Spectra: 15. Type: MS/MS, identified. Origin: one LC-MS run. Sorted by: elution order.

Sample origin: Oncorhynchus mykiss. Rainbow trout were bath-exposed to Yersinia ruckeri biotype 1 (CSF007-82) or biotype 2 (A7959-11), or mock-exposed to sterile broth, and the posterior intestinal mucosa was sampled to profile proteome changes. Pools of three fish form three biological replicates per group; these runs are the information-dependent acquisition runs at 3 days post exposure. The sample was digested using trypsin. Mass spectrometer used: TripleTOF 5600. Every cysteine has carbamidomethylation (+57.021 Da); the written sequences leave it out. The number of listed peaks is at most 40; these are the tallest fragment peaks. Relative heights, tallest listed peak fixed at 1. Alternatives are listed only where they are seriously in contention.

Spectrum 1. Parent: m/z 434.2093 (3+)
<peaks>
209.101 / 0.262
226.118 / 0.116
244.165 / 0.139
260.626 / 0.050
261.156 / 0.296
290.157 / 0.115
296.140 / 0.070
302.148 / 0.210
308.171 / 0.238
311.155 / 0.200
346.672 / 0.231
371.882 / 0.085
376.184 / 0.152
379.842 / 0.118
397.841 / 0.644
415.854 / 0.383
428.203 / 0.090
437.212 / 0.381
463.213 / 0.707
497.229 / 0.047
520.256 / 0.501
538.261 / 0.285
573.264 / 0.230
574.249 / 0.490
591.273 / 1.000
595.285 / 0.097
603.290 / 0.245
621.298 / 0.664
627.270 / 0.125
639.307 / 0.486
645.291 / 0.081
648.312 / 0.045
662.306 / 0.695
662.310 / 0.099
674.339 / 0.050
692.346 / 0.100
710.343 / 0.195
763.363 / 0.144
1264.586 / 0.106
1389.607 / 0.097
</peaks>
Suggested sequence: HAVETTAQSDNK [high, 99%]
Calculated monoisotopic mass: 1299.6055 Da
Explained intensity: 69%
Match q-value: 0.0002
Measured neutral mass: 1299.606 Da
Assignments: 209.101 b2 | 260.626 b5-H2O 2+ | 261.156 y2 | 290.157 b3-H2O | 296.140 y5 2+ | 308.171 b3 | 311.155 b6-H2O 2+ | 346.672 b7-H2O 2+ | 376.184 y3 | 428.203 p-H2O 3+ | 437.212 b4 | 463.213 y4 | 497.229 y9 2+ | 520.256 b5-H2O | 538.261 b5 | 573.264 y5-H2O | 574.249 y5-NH3 | 591.273 y5 | 621.298 b6-H2O | 639.307 b6 | 645.291 y6-NH3 | 662.310 y6 | 692.346 b7-H2O | 710.343 b7 | 763.363 y7

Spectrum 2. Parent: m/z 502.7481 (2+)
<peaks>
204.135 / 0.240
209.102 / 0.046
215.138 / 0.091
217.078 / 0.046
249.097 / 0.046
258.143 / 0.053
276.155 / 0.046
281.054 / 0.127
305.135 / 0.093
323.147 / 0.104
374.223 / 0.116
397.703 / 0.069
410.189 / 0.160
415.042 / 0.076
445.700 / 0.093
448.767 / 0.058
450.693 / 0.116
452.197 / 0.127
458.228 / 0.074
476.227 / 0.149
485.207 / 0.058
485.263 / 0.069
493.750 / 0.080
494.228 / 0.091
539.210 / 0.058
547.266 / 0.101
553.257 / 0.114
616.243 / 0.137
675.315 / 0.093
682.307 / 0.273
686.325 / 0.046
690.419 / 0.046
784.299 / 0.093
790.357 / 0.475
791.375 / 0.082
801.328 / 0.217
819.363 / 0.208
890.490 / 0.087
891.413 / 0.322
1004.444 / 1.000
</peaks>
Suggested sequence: ITDQAEAEK [high, 99%]
Calculated monoisotopic mass: 1003.4822 Da
Explained intensity: 27%
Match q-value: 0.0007
Measured neutral mass: 1003.482 Da
Assignments: 215.138 b2 | 258.143 y2-H2O | 276.155 y2 | 458.228 b4 | 476.227 y4 | 493.750 p-H2O 2+ | 494.228 p-NH3 2+ | 547.266 y5 | 790.357 y7 | 891.413 y8

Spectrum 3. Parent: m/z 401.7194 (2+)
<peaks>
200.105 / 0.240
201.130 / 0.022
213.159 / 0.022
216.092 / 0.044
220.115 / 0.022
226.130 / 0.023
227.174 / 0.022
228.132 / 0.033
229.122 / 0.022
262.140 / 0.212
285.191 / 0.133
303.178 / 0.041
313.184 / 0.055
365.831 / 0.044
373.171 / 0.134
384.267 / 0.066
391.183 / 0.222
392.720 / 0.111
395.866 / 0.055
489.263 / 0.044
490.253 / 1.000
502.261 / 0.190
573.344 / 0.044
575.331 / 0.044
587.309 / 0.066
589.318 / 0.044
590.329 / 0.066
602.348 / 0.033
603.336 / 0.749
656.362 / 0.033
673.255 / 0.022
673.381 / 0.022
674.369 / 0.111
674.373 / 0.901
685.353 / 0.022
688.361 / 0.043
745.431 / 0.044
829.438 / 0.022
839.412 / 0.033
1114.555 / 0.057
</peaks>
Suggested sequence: GAAIVEDK [high, 99%]
Calculated monoisotopic mass: 801.4232 Da
Explained intensity: 72%
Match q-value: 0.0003
Measured neutral mass: 801.424 Da
Assignments: 200.105 b3 | 213.159 internal IV | 262.140 y2 | 285.191 a4 | 313.184 b4 | 373.171 y3-H2O | 391.183 y3 | 490.253 y4 | 603.336 y5 | 656.362 y6-H2O | 674.373 y6

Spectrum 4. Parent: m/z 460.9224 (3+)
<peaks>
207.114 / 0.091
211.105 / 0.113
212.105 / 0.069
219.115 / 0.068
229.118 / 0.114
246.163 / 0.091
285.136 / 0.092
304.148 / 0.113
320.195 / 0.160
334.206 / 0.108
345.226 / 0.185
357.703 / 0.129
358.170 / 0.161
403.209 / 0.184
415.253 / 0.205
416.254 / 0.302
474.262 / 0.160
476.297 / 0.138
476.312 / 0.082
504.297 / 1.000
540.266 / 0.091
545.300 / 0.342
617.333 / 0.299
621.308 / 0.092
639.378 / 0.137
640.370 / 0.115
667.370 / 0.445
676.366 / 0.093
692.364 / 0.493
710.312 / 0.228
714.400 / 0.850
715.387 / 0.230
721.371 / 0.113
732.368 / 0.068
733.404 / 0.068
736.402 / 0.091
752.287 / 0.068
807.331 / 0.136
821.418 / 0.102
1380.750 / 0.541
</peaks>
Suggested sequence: LRPHYPLTPMR [fairly high, 90%]
Calculated monoisotopic mass: 1379.7496 Da
Explained intensity: 43%
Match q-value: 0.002
Measured neutral mass: 1379.745 Da
Assignments: 357.703 y6 2+ | 403.209 y3 | 476.312 a4 | 504.297 b4 | 617.333 y5 | 667.370 b5 | 714.400 y6 | 1380.750 p

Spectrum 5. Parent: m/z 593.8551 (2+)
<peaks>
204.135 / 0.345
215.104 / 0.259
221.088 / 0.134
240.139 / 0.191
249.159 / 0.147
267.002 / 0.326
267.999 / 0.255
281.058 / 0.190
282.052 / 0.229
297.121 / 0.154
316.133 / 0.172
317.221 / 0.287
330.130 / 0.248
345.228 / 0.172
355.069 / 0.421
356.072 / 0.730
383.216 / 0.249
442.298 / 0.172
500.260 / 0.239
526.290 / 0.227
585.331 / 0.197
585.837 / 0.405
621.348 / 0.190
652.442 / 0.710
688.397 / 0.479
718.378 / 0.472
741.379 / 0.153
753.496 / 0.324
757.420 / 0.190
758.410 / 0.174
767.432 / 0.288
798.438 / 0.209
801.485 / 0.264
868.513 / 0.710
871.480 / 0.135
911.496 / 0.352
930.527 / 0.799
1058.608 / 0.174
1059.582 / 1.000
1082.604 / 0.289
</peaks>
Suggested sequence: KEEASLVILGK [fairly high, 90%]
Calculated monoisotopic mass: 1185.6969 Da
Explained intensity: 8%
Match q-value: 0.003
Measured neutral mass: 1185.696 Da
Assignments: 204.135 y2 | 317.221 y3 | 757.420 b7 | 1058.608 y10

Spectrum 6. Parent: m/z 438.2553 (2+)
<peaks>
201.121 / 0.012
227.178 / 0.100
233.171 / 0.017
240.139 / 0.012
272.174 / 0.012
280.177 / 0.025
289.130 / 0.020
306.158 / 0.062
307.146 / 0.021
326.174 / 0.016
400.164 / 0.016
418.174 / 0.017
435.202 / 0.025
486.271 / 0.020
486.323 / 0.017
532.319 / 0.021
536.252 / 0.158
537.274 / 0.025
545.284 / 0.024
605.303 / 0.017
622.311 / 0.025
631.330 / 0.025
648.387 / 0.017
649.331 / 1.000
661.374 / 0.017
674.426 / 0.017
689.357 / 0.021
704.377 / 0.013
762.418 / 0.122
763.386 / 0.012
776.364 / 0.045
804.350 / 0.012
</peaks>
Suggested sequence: LILTEMR [high, 99%]
Calculated monoisotopic mass: 874.4946 Da
Explained intensity: 78%
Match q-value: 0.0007
Measured neutral mass: 874.496 Da
Assignments: 227.178 b2 | 289.130 y2-NH3 | 306.158 y2 | 418.174 y3-NH3 | 435.202 y3 | 536.252 y4 | 631.330 y5-H2O | 649.331 y5 | 762.418 y6

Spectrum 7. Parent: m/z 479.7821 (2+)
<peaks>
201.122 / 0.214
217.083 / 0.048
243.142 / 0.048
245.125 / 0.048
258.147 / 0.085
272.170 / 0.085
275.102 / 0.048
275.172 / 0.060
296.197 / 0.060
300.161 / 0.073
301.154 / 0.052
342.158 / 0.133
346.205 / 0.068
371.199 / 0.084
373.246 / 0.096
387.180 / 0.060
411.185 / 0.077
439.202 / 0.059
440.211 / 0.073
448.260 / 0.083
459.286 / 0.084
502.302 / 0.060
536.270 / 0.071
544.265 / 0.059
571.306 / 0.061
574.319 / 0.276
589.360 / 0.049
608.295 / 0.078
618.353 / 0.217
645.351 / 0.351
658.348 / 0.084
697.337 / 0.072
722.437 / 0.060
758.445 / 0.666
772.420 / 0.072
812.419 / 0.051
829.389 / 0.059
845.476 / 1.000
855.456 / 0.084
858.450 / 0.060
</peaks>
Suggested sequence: ISLADIAQK [high, 99%]
Calculated monoisotopic mass: 957.5495 Da
Explained intensity: 57%
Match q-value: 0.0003
Measured neutral mass: 957.550 Da
Assignments: 201.122 b2 | 258.147 y2-NH3 | 275.172 y2 | 296.197 b3-H2O | 346.205 y3 | 459.286 y4 | 574.319 y5 | 645.351 y6 | 758.445 y7 | 845.476 y8

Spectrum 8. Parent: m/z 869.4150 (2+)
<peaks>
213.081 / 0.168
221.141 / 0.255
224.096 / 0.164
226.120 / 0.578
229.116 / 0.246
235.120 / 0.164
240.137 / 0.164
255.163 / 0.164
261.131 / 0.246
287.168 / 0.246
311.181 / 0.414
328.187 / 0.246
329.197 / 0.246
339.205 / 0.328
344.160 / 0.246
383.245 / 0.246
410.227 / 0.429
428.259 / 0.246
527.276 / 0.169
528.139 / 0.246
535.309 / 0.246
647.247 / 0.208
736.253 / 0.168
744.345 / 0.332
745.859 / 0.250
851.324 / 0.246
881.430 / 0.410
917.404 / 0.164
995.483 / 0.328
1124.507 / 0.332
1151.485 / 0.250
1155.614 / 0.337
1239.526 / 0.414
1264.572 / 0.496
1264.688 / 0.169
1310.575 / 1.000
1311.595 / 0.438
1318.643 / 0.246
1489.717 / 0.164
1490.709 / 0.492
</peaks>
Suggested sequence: LGASVADENDACQFLK [fairly high, 90%]
Calculated monoisotopic mass: 1736.8039 Da
Explained intensity: 23%
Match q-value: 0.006
Measured neutral mass: 1736.815 Da
Assignments: 428.259 b5 | 881.430 y7 | 995.483 y8 | 1124.507 y9 | 1239.526 y10 | 1310.575 y11

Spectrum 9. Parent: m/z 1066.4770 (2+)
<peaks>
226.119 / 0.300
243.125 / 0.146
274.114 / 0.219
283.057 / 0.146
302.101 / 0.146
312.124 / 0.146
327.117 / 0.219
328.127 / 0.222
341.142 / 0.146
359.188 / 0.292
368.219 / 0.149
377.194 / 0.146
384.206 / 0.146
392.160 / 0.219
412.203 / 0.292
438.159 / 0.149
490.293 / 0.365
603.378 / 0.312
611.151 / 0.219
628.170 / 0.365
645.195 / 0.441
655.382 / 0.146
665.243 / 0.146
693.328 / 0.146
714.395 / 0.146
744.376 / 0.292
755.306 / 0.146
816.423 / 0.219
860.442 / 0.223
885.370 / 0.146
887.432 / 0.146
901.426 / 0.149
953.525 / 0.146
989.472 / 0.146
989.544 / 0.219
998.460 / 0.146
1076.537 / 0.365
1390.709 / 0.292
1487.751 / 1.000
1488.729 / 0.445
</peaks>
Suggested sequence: DDANNDPQWSEEQLLETK [fairly high, 90%]
Calculated monoisotopic mass: 2130.9342 Da
Explained intensity: 29%
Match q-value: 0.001
Measured neutral mass: 2130.939 Da
Assignments: 302.101 b3 | 412.203 internal PQW | 490.293 y4 | 603.378 y5 | 744.376 y12 2+ | 1390.709 y11 | 1487.751 y12

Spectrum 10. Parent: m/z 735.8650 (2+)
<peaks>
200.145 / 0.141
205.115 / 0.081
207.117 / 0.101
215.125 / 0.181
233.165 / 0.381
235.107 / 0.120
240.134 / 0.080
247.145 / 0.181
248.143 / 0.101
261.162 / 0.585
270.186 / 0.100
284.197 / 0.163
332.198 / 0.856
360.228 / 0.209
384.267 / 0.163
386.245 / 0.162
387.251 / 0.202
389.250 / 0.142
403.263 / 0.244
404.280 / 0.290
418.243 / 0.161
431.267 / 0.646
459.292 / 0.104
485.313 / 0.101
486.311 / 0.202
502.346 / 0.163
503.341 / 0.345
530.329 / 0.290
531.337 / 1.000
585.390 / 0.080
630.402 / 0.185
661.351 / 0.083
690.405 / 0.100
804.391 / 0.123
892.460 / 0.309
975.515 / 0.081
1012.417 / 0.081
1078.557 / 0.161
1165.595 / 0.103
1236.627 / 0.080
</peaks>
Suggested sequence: AYASWSDTSILTR [fairly high, 90%]
Calculated monoisotopic mass: 1469.7151 Da
Explained intensity: 14%
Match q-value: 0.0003
Species: Oncorhynchus mykiss
Measured neutral mass: 1469.715 Da
Assignments: 207.117 a2 | 235.107 b2 | 389.250 y3 | 485.313 y4-NH3 | 690.405 y6 | 892.460 y8 | 1078.557 y9 | 1165.595 y10 | 1236.627 y11

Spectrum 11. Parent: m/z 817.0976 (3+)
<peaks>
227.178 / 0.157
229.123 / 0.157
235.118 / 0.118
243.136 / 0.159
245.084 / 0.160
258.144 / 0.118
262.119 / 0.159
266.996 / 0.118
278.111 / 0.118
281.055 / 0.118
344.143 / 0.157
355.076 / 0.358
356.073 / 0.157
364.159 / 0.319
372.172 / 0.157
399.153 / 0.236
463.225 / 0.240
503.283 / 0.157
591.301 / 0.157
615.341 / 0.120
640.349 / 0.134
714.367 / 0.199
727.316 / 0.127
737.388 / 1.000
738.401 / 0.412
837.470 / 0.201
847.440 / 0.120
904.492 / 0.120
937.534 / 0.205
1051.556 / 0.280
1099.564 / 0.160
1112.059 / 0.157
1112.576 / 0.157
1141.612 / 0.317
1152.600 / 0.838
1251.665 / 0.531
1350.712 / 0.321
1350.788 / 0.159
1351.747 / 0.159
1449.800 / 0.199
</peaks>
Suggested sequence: LIEESAIDEVVVTNTVPHEVQK [fairly high, 90%]
Calculated monoisotopic mass: 2448.2748 Da
Explained intensity: 58%
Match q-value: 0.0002
Measured neutral mass: 2448.271 Da
Assignments: 227.178 b2 | 235.118 internal PH | 243.136 y4-H2O 2+ | 258.144 y2-NH3 | 344.143 internal DEV | 364.159 internal PHE | 503.283 y4 | 640.349 y5 | 737.388 y6 | 738.401 b7-H2O | 847.440 y15 2+ | 1051.556 y9 | 1099.564 b10 | 1112.059 y20 2+ | 1152.600 y10 | 1251.665 y11 | 1350.712 y12 | 1449.800 y13

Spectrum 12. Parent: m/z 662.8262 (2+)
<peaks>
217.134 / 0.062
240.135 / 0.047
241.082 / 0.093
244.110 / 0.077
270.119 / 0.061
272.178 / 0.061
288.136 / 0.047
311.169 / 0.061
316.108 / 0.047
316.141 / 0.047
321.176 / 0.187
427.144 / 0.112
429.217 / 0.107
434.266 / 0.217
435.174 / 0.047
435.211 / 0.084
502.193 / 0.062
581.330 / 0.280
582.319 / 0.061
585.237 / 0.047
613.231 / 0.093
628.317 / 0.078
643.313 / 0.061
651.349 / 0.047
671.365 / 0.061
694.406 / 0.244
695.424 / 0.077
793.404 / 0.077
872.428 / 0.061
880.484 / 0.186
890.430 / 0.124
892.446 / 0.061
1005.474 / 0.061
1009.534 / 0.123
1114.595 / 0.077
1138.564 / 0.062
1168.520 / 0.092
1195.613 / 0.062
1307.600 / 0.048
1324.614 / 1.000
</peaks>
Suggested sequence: EGEEWIFLSSK [high, 99%]
Calculated monoisotopic mass: 1323.6347 Da
Explained intensity: 37%
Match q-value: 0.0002
Measured neutral mass: 1323.638 Da
Assignments: 316.108 b3 | 321.176 y3 | 427.144 b4-H2O | 434.266 y4 | 502.193 internal GEEW | 581.330 y5 | 613.231 b5-H2O | 694.406 y6 | 880.484 y7 | 1009.534 y8 | 1138.564 y9 | 1195.613 y10

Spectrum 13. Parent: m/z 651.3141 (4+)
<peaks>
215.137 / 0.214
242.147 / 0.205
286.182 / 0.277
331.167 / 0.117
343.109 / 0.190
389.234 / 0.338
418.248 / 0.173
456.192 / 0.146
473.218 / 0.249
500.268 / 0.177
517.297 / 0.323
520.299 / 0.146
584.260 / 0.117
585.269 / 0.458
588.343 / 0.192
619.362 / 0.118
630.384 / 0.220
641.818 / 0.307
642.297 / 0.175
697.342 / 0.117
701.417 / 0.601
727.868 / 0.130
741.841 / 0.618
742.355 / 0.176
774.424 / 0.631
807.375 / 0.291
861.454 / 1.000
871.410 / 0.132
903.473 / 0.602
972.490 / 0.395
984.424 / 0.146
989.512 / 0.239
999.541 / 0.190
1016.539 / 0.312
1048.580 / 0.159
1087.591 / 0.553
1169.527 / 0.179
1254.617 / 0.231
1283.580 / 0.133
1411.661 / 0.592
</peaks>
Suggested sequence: KPERDEWGNGLEAMQCALQLEK [fairly high, 90%]
Calculated monoisotopic mass: 2601.2316 Da
Explained intensity: 54%
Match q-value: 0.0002
Measured neutral mass: 2601.227 Da
Assignments: 389.234 y3 | 473.218 internal QCAL | 500.268 y4-NH3 | 517.297 y4 | 585.269 b10 2+ | 630.384 y5 | 641.818 b11 2+ | 697.342 b12-H2O 2+ | 701.417 y6 | 741.841 b13 2+ | 807.375 b14 2+ | 861.454 y7 | 871.410 b15 2+ | 972.490 y8-NH3 | 989.512 y8 | 1169.527 b10 | 1411.661 b12

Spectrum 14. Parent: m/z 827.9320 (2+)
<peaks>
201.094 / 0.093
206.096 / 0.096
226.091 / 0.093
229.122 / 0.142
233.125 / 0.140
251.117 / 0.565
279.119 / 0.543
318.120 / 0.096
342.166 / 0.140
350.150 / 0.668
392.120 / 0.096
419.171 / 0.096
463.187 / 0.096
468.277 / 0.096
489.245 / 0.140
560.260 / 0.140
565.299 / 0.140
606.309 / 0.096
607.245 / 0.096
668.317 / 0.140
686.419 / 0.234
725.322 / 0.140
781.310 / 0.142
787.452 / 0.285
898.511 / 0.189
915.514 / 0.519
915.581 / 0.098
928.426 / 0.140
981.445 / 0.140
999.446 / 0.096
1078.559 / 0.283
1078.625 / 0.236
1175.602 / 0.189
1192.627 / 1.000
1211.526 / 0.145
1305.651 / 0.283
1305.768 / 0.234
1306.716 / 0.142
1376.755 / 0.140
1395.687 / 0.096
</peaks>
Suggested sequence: MFAINYQTGEILVR [fairly high, 90%]
Calculated monoisotopic mass: 1653.8549 Da
Explained intensity: 53%
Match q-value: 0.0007
Measured neutral mass: 1653.849 Da
Assignments: 251.117 a2 | 279.119 b2 | 350.150 b3 | 560.260 b5-NH3 | 686.419 y6 | 787.452 y7 | 898.511 y8-NH3 | 915.514 y8 | 1175.602 y10-NH3 | 1192.627 y10 | 1376.755 y12

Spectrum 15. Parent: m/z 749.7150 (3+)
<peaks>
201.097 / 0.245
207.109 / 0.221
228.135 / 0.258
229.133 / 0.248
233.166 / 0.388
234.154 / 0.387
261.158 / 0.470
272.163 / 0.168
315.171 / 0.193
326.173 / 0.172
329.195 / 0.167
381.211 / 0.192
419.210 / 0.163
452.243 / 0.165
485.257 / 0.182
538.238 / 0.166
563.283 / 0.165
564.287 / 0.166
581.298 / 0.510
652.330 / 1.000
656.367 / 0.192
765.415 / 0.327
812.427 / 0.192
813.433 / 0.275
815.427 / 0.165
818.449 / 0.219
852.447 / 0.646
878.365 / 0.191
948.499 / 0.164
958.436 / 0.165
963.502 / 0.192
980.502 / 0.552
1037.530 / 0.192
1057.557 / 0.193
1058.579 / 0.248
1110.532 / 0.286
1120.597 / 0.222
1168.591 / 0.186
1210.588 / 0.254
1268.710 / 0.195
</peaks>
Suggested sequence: LFVGGLSFDTTEQSLAEAFSK [fairly high, 90%]
Calculated monoisotopic mass: 2246.1107 Da
Explained intensity: 50%
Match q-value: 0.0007
Measured neutral mass: 2246.123 Da
Assignments: 228.135 internal GGL | 233.166 a2 | 261.158 b2 | 381.211 y3 | 452.243 y4 | 563.283 y5-H2O | 581.298 y5 | 652.330 y6 | 656.367 b7-H2O | 765.415 y7 | 852.447 y8 | 980.502 y9 | 1037.530 b10 | 1210.588 y11